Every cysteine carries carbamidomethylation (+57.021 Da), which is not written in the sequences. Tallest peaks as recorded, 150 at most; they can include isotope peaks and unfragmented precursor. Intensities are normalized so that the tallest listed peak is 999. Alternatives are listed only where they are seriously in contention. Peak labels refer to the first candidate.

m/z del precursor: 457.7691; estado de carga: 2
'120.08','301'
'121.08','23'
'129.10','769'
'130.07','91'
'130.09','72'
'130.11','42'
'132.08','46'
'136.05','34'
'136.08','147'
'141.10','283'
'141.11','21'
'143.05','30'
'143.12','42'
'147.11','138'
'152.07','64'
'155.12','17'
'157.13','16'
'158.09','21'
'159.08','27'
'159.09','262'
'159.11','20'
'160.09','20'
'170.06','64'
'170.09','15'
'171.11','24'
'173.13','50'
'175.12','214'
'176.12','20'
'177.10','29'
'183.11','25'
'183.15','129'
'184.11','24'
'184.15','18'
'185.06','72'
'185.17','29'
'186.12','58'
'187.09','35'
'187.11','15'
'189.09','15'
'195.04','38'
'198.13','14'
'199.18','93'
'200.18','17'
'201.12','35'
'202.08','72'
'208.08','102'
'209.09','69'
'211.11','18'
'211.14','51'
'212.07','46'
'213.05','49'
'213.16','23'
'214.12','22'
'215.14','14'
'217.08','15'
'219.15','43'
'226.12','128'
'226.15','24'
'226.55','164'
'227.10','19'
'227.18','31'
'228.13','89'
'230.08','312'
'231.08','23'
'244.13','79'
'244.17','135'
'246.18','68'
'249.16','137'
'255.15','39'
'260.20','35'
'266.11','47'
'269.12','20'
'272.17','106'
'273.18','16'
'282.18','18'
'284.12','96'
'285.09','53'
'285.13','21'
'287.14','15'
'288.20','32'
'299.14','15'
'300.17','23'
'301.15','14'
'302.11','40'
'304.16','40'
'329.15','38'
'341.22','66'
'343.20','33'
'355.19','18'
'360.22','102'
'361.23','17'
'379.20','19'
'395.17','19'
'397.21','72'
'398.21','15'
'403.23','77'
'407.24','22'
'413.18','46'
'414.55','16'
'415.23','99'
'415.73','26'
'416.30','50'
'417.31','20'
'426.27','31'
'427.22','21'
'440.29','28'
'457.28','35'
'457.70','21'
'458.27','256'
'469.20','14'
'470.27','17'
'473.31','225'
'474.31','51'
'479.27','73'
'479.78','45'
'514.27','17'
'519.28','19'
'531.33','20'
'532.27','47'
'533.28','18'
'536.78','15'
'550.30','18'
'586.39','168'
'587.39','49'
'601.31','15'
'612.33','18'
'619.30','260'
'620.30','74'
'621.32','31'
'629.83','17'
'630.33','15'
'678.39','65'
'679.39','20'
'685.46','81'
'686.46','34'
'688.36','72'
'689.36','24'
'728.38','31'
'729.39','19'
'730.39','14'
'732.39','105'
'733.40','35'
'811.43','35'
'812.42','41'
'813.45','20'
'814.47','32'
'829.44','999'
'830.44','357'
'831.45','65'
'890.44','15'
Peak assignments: 147.11 [y1+ +K], 246.18 [y2+ +V], 360.22 [y3+ +N], 473.31 [y4+ +I], 586.39 [y5+ +I], 685.46 [y6+ +V], 230.08 [b2+ +DN], 329.15 [b3+ +V], 129.10 [y1-H2O+], 130.09 [y1-NH3+], 343.20 [y3-NH3+], 212.07 [b2-H2O+], 213.05 [b2-NH3+], 202.08 [a2+], 301.15 [a3+], 130.11 [y1-H2O+ 13C], 231.08 [b2+ 13C], 361.23 [y3+ 13C], 474.31 [y4+ 13C], 587.39 [y5+ 13C], 686.46 [y6+ 13C]
Top hit: DNVIINVK (99%)
PTMs: none
Molecular formula: C40H71N11O13
Share of listed intensity explained: 23%
Source protein: Asp23/Gls24 family envelope stress response protein (Ferpe_0333, H9UAD1)
Taxon: Fervidobacterium pennivorans
Precursor neutral mass: 913.524 Da
Cleavage: one end was not made by the enzyme
Stretches of unproven order: D1-N2

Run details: The sample is from Fervidobacterium pennivorans DSM 9078. Recorded for this sample: strain: DSM 9078; genome: CP003260. Protease used: trypsin. For these measurements the instrument was Orbitrap Exploris 480.